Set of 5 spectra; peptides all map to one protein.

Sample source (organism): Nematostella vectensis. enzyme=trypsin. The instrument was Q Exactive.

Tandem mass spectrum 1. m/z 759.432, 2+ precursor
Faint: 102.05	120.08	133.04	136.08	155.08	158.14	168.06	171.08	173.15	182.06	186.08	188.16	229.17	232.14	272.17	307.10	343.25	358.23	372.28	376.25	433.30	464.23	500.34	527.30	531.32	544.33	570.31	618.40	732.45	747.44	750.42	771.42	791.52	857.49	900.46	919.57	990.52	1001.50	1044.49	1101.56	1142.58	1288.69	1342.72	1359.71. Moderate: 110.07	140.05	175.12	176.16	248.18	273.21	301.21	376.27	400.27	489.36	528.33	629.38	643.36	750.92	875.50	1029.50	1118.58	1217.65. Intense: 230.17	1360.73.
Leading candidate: (tmt)-AVQDQEEIK(tmt) (99%)
Peak assignments: 102.05 [imm(E)], 230.17 [intact tag], 273.21 [a_1], 301.21 [b_1], 372.28 [a_2], 376.27 [y_1], 400.27 [b_2], 489.36 [y_2], 500.34 [a_3], 528.33 [b_3], 618.40 [y_3], 643.36 [b_4], 747.44 [y_4], 750.42 [p-18(2+)], 750.92 [p-17(2+)], 771.42 [b_5], 857.49 [y_5-18], 875.50 [y_5], 900.46 [b_6], 990.52 [y_6], 1001.50 [a_7], 1029.50 [b_7], 1101.56 [y_7-17], 1118.58 [y_7], 1142.58 [b_8], 1217.65 [y_8]

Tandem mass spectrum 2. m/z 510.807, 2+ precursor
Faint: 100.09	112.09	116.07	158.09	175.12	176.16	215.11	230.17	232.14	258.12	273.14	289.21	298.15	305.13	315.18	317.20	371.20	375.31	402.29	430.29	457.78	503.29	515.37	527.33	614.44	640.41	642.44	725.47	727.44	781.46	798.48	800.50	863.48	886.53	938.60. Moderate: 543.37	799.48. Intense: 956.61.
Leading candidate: (tmt)-SLLVM(ox)GR (99%)
Peak assignments: 112.09 [imm(R-17)], 158.09 [y_1-17], 175.12 [y_1], 215.11 [y_2-17], 230.17 [intact tag], 232.14 [y_2], 289.21 [a_1], 315.18 [y_3-64], 317.20 [b_1], 402.29 [a_2], 430.29 [b_2], 515.37 [a_3], 527.33 [y_5-64], 543.37 [b_3], 614.44 [a_4], 640.41 [y_6-64], 642.44 [b_4], 725.47 [b_5-64]

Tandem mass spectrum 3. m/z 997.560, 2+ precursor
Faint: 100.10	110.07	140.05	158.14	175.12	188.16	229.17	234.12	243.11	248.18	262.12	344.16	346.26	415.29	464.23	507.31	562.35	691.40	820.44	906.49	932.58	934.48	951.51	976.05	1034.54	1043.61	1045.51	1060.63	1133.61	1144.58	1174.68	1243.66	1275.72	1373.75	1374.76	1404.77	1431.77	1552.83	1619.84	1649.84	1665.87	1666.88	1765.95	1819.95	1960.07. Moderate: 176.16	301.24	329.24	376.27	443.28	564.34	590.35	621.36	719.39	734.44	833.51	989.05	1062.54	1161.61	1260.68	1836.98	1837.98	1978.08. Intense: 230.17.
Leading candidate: (tmt)-VNFETNQVVLGGMK(tmt) (99%)
Peak assignments: 230.17 [intact tag], 234.12 [internal-NF-28], 243.11 [internal-NQ], 262.12 [internal-NF], 301.24 [a_1], 329.24 [b_1], 344.16 [internal-TNQ], 376.27 [y_1], 415.29 [a_2], 443.28 [b_2], 507.31 [y_2], 562.35 [a_3], 564.34 [y_3], 590.35 [b_3], 621.36 [y_4], 691.40 [a_4], 719.39 [b_4], 734.44 [y_5], 820.44 [b_5], 833.51 [y_6], 906.49 [a_6], 932.58 [y_7], 934.48 [b_6], 989.05 [p-17(2+)], 1034.54 [a_7], 1043.61 [y_8-17], 1045.51 [b_7-17], 1060.63 [y_8], 1062.54 [b_7], 1133.61 [a_8], 1144.58 [b_8-17], 1161.61 [b_8], 1174.68 [y_9], 1243.66 [b_9-17], 1260.68 [b_9], 1275.72 [y_10], 1373.75 [b_10], 1404.77 [y_11], 1665.87 [y_13]

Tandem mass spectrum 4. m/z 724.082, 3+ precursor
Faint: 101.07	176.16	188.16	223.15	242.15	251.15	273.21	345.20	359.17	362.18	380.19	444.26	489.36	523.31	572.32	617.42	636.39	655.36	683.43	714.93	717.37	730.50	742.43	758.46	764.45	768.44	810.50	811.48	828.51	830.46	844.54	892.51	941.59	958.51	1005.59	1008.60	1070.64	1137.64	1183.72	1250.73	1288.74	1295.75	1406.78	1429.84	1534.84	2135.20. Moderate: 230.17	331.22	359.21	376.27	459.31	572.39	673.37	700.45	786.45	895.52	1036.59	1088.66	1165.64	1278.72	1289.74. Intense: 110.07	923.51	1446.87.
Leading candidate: (tmt)-DVQTLHLELQQIM(ox)K(tmt) (99%)
Peak assignments: 101.07 [imm(Q)], 110.07 [imm(H)], 223.15 [internal-LH-28], 230.17 [intact tag], 242.15 [internal-LQ], 251.15 [internal-LH], 345.20 [b_1], 362.18 [internal-HLE-18], 376.27 [y_1], 380.19 [internal-HLE], 444.26 [b_2], 459.31 [y_2-64], 523.31 [y_2], 572.32 [b_3], 572.39 [y_3-64], 636.39 [y_3], 655.36 [b_4-18], 673.37 [b_4], 700.45 [y_4-64], 758.46 [a_5], 764.45 [y_4], 768.44 [b_5-18], 786.45 [b_5], 828.51 [y_5-64], 892.51 [y_5], 895.52 [a_6], 923.51 [b_6], 941.59 [y_6-64], 1005.59 [y_6], 1008.60 [a_7], 1036.59 [b_7], 1070.64 [y_7-64], 1137.64 [a_8], 1165.64 [b_8], 1183.72 [y_8-64], 1250.73 [a_9], 1278.72 [b_9], 1406.78 [b_10], 1534.84 [b_11]

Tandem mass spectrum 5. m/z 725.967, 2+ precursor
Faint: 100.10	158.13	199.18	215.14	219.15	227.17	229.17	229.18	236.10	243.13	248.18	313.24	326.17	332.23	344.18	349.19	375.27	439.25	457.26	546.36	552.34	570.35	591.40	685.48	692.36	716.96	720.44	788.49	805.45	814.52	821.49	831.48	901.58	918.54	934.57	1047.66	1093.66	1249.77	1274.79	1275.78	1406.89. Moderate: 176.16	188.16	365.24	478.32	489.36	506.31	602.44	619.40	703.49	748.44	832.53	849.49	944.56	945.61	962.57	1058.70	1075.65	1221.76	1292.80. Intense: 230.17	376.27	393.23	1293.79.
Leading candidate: (tmt)-YILETLIK(tmt) (99%)
Peak assignments: 199.18 [internal-IL-28], 215.14 [internal-TL], 227.17 [internal-IL], 230.17 [intact tag], 243.13 [internal-LE], 326.17 [internal-LET-18], 344.18 [internal-LET], 365.24 [a_1], 376.27 [y_1], 393.23 [b_1], 457.26 [internal-ILET], 478.32 [a_2], 489.36 [y_2], 506.31 [b_2], 591.40 [a_3], 602.44 [y_3], 619.40 [b_3], 685.48 [y_4-18], 703.49 [y_4], 716.96 [p-18(2+)], 720.44 [a_4], 748.44 [b_4], 814.52 [y_5-18], 821.49 [a_5], 831.48 [b_5-18], 832.53 [y_5], 849.49 [b_5], 934.57 [a_6], 944.56 [b_6-18], 945.61 [y_6], 962.57 [b_6], 1047.66 [a_7], 1058.70 [y_7], 1075.65 [b_7]

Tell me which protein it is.
glutamine--fructose-6-phosphate transaminase (isomerizing) (NEMVEDRAFT_v1g175439, A7SXV0).

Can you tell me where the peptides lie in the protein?
YILETLIK (18-25), AVQDQEEIK (64-72), DVQTLHLELQQIMK (304-317), VNFETNQVVLGGMK (351-364), SLLVMGR (546-552).

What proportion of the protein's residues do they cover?
9% coverage, from 52 of 569 residues.